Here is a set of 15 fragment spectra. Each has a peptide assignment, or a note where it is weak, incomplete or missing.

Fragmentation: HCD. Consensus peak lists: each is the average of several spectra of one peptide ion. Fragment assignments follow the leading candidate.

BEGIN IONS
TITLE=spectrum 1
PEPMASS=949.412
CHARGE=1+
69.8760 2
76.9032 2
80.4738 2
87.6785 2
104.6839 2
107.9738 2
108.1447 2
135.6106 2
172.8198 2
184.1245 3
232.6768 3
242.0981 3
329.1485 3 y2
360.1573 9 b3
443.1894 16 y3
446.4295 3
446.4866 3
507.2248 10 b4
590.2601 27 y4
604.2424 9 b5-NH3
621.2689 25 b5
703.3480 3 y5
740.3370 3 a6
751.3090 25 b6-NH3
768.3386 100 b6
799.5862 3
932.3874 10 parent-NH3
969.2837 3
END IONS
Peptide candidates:
1) DMIFNFY (99%)
Mods: none; Explained intensity: 86%

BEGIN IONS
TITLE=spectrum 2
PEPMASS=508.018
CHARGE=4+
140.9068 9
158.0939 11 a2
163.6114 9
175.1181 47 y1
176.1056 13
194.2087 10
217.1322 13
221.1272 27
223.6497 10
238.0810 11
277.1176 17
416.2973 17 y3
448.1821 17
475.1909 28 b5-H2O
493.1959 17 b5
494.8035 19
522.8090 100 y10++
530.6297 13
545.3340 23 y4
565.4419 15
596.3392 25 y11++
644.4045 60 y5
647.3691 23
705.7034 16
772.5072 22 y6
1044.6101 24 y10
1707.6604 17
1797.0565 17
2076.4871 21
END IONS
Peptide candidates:
1) QGSGYPFTFGGGTKVEIKR (90%)
Mods: none; Explained intensity: 57%

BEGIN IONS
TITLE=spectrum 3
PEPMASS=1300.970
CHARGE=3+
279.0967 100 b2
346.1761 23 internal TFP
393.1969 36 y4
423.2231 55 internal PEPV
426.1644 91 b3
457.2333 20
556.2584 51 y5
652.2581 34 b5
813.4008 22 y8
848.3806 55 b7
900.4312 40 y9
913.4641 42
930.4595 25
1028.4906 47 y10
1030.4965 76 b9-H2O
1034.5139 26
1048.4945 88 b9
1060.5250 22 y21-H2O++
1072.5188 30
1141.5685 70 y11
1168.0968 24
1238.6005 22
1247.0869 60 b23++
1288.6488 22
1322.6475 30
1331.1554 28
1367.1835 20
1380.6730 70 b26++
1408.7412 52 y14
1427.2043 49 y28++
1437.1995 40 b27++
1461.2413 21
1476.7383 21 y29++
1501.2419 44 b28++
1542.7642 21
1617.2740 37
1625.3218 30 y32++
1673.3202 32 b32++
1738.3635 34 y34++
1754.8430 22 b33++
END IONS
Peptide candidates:
1) DYFPEPVTVSWNSGALTSGVHTFPAVLQSSGLYSLSS (90%)
Mods: none; Explained intensity: 78%

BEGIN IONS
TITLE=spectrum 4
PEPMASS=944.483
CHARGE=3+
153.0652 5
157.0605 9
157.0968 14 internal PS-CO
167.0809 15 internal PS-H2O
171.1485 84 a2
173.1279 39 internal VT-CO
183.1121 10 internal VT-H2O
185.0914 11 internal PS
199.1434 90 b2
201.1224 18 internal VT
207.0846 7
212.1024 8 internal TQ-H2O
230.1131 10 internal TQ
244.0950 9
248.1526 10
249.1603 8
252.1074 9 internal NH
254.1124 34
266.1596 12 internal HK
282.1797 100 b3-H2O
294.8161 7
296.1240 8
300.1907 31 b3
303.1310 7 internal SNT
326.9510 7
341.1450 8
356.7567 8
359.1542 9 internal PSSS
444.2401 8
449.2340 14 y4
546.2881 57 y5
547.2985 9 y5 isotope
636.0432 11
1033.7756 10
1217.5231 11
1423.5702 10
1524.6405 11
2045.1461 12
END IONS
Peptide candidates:
1) VVTVPSSSLGTQTYIC(cam)NVNHKPSNTK (60%)
2) another sequence or form (40%)

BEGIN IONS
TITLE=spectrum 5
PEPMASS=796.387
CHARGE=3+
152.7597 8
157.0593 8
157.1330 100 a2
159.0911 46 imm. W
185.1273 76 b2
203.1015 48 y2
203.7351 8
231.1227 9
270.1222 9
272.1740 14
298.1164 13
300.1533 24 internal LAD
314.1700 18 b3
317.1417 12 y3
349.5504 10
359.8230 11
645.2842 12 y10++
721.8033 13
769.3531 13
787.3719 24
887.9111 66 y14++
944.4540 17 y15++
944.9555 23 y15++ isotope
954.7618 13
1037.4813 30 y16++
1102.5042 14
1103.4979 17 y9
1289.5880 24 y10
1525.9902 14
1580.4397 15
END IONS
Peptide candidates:
1) ALEWLADIWWDDKKHYNPS (90%)
Mods: none; Explained intensity: 72%

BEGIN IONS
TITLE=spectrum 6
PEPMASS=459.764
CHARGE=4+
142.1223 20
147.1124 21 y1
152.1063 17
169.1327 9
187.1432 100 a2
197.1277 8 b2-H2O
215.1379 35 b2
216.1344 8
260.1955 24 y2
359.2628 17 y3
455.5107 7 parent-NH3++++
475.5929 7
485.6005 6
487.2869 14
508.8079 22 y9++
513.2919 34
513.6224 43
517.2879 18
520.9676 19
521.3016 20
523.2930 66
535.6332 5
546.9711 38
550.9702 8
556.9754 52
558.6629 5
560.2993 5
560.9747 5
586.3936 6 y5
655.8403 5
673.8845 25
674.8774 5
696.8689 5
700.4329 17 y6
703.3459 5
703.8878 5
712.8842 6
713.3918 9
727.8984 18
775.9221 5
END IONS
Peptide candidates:
1) LTISK(hex)DTSKNQVVLK (80%)
2) LTISKDTSK(hex)NQVVLK (20%)

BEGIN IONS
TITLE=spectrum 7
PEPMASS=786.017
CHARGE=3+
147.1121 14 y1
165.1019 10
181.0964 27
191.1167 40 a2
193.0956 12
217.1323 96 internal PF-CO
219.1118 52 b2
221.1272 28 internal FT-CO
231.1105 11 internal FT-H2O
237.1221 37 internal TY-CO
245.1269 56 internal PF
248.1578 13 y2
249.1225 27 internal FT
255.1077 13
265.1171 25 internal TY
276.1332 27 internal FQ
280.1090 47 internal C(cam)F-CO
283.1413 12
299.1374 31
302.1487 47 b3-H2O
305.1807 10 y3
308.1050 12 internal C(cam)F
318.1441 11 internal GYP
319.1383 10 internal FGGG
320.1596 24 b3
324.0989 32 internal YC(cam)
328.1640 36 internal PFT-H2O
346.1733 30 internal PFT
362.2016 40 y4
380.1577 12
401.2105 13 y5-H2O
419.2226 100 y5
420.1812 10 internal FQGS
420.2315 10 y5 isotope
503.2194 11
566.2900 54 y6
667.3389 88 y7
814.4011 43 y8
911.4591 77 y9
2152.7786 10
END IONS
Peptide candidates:
1) FATYYC(cam)FQGSGYPFTFGGGTK (99%)
Mods: carbamidomethylation on C6; Explained intensity: 89%

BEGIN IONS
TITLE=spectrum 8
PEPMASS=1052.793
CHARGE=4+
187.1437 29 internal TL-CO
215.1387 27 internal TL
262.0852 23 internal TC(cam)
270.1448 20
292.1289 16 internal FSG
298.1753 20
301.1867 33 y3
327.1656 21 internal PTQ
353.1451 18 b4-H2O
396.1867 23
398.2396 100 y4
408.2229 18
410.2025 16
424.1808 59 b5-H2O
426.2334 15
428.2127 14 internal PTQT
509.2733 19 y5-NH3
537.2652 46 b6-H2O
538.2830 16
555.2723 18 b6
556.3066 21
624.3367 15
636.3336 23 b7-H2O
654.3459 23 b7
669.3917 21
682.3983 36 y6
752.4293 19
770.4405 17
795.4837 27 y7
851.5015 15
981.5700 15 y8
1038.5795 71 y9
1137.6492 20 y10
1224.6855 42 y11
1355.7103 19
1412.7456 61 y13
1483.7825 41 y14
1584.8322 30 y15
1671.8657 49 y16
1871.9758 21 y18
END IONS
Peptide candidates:
1) ESGPALVKPTQTLTLTC(cam)TFSGFSLSTAGMSVGWIRQPPGK (90%)
Mods: carbamidomethylation on C17; Explained intensity: 78%

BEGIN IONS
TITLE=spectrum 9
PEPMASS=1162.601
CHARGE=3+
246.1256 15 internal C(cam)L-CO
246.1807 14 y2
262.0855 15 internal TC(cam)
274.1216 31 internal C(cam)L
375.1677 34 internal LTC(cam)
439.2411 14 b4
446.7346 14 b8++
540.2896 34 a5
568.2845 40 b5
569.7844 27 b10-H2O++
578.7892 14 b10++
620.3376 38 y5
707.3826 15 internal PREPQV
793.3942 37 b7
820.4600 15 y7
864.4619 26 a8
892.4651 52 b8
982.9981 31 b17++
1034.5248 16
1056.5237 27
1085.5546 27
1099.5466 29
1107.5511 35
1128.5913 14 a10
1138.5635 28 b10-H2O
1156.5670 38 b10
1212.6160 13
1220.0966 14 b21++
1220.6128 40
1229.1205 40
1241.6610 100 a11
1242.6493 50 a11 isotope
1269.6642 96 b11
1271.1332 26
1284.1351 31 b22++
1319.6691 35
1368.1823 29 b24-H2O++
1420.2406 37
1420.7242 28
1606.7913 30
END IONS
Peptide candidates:
1) GQPREPQVYTLPPSREEMTKNQVSLTC(cam)LVK (90%)
Mods: carbamidomethylation on C27; Explained intensity: 69%

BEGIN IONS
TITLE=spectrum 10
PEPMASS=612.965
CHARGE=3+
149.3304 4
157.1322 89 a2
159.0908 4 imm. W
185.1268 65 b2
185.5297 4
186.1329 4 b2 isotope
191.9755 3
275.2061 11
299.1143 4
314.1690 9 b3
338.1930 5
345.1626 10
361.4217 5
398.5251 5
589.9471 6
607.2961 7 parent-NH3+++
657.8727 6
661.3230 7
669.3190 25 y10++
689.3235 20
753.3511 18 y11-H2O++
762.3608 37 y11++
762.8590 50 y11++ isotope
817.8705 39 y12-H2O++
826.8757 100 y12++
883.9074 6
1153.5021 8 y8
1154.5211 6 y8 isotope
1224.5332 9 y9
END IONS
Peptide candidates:
1) ALEWLADIW(ox)W(ox)DDKK(ox) (75%)
2) ALEW(ox)LADIW(ox)WDDKK(ox) (10%)
3) ALEW(ox)LADIWW(ox)DDKK(ox) (5%)

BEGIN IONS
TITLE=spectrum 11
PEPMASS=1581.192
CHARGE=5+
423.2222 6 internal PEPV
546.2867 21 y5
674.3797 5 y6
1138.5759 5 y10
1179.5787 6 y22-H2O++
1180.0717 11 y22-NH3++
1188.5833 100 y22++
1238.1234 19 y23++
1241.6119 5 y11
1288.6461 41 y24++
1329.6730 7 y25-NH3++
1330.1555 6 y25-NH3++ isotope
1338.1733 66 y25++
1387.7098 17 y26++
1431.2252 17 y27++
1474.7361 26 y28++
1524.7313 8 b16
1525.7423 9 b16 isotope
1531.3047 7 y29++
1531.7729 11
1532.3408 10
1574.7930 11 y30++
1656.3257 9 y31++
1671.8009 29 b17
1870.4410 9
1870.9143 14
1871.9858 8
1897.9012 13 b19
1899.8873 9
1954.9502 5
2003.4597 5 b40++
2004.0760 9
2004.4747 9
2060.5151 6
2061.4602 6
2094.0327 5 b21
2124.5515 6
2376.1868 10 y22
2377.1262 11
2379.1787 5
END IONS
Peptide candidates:
1) STSGGTAALGCLVKDYFPEPVTVSWNSGALTSGVHTFPAVLQSSGLYSLSSVVTVPSSSLGTQTYICNVNHKPSNTK (90%)
Mods: none; Explained intensity: 80%

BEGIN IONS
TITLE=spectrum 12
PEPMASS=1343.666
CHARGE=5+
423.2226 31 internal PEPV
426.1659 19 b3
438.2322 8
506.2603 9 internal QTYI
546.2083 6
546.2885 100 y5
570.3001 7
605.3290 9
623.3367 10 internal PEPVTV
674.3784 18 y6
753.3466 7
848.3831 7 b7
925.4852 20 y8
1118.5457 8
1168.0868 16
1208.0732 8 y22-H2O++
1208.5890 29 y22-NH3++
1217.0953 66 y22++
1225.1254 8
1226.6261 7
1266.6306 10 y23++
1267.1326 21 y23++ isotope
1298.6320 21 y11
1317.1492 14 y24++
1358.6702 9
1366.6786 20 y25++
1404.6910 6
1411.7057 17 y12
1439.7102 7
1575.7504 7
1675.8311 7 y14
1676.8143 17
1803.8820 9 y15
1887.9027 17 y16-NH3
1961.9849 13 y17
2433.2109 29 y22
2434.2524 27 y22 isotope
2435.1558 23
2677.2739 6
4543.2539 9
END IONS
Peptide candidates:
1) DYFPEPVTVSWNSGALTSGVHTFPAVLQ(deam)SSGLYSLSSVVTVPSSSLGTQTYIC(cam)NVNHKPSNTK (30%)
2) DYFPEPVTVSWN(deam)SGALTSGVHTFPAVLQSSGLYSLSSVVTVPSSSLGTQTYIC(cam)NVNHKPSNTK (30%)
3) another sequence or form (40%)

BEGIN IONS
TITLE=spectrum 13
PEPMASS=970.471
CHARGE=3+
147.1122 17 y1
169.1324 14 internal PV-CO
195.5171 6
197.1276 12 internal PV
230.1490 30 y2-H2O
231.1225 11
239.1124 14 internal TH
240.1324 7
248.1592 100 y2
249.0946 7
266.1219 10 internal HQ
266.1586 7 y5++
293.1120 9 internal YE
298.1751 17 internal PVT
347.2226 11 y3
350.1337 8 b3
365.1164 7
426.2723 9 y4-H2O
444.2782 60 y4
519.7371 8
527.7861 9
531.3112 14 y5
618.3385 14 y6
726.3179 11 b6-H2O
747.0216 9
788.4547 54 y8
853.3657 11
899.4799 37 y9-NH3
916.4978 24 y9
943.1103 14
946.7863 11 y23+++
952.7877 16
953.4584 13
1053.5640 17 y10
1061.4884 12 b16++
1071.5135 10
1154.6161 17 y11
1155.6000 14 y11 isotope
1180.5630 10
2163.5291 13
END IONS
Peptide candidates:
1) ADYEKHK(hex)VYAC(cam)EVTHQGLSSPVTK (60%)
2) ADYEK(hex)HKVYAC(cam)EVTHQGLSSPVTK (30%)

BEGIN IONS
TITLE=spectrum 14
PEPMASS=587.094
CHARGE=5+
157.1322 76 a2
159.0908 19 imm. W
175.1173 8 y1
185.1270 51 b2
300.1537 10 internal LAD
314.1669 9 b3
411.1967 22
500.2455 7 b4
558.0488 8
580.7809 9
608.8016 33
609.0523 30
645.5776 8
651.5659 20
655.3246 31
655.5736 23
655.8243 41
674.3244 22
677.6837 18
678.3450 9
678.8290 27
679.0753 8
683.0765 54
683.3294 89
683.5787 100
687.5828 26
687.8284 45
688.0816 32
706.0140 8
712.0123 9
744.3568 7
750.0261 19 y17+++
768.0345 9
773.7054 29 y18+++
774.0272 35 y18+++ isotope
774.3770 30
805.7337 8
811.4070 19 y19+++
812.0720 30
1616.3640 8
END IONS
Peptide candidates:
1) ALEWLADIW(ox)W(ox)DDKKHYNPSLKDR (30%)
2) ALEWLADIWW(ox)DDKKH(ox)YNPSLKDR (15%)
3) ALEWLADIW(ox)WDDKKH(ox)YNPSLKDR (15%)
4) ALEWLADIWW(ox)DDKKHYNP(ox)SLKDR (5%)
5) another sequence or form (35%)

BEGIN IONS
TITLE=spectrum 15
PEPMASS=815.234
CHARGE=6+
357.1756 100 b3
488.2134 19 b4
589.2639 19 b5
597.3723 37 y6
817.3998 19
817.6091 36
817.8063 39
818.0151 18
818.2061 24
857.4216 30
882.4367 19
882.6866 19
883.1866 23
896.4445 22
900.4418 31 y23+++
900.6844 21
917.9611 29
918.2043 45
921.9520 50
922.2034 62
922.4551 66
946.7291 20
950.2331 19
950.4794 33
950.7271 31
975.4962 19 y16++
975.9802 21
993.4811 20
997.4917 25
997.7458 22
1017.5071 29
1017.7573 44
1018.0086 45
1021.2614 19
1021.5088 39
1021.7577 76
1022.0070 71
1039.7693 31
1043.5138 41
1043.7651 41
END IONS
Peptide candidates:
1) DIQMTQSPSTLSASVGDRVTITC(cam)SASSRVGYM(ox)HW(ox)YQQKPGKAPK (20%)
2) DIQMTQSPSTLSASVGDRVTITC(cam)SASSRVGYM(ox)H(ox)WYQQKPGKAPK (10%)
3) DIQMTQSP(ox)STLSASVGDRVTITC(cam)SASSRVGYM(ox)HWYQQKPGKAPK (5%)
4) DIQMTQSPSTLSASVGDRVTITC(cam)SASSRVGYMH(ox)W(ox)YQQKPGKAPK (5%)
5) another sequence or form (60%)